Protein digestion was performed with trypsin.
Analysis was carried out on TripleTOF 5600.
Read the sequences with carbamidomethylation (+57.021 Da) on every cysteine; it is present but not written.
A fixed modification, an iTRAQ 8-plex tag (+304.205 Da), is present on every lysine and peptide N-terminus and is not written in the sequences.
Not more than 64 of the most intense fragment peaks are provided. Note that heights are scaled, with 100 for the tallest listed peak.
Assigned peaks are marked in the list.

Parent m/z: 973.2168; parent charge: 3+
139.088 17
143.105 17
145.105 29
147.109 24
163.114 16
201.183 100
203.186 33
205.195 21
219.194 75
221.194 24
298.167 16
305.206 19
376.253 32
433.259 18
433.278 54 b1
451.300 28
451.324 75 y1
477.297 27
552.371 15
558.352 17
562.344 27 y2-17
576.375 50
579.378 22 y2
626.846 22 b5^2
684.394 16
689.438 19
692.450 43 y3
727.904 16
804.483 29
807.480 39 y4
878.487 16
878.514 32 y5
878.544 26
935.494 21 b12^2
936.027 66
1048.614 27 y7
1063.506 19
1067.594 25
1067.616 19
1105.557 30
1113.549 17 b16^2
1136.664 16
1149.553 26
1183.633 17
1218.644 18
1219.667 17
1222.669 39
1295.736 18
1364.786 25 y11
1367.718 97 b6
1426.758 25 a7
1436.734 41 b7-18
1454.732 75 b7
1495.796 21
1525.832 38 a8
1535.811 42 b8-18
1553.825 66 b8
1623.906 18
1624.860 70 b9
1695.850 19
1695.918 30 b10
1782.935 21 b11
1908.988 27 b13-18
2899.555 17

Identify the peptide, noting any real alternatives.
1) QKEEEDSVAASSGLADLQK - confident